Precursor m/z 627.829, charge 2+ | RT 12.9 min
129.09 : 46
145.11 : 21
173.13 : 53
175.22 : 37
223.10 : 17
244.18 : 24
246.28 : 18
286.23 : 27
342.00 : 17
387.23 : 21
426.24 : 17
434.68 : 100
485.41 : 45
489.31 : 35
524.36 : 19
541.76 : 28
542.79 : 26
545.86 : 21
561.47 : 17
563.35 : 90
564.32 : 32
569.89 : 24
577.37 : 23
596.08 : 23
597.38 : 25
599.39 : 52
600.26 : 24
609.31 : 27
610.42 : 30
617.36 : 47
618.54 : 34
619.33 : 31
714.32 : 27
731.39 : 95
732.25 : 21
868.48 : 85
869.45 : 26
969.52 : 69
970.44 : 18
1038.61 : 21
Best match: TALTHNQGSVAR - 99%
PTMs: none | Chemical formula: C51H87N19O18 | Bond coverage: 9 of 11 | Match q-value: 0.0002 | Protein: Dual specificity testis-specific protein kinase 1 (TESK1, Q15569) | Location: 327-338 | Protein's organism: Homo sapiens | Residues whose order the peaks leave open: G8-V10
Marked peaks:
175.22  y1
246.28  y2
489.31  y5
617.36  y6
731.39  y7
868.48  y8
434.68  y8²⁺
969.52  y9
485.41  y9²⁺
541.76  y10²⁺
577.37  y11²⁺
173.13  b2
286.23  b3
387.23  b4
524.36  b5
714.32  y7-NH3
145.11  a2
732.25  y7 13C
869.45  y8 13C
970.44  y9 13C

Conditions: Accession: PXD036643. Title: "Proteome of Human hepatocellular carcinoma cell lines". Derived from Homo sapiens. The sample: run type: fraction series; strain: HCCLM3; material: cultured cells; health: hepatocellular carcinoma; medium: DMEM with 10% fetal bovine serum; extract: whole-cell lysate tryptic peptides, high-pH reversed-phase fractionated; fraction: 3. The proteins had been digested by trypsin. Measured on Q Exactive HF (HCD). Fragments were measured at unit resolution, so match them within 0.5 m/z.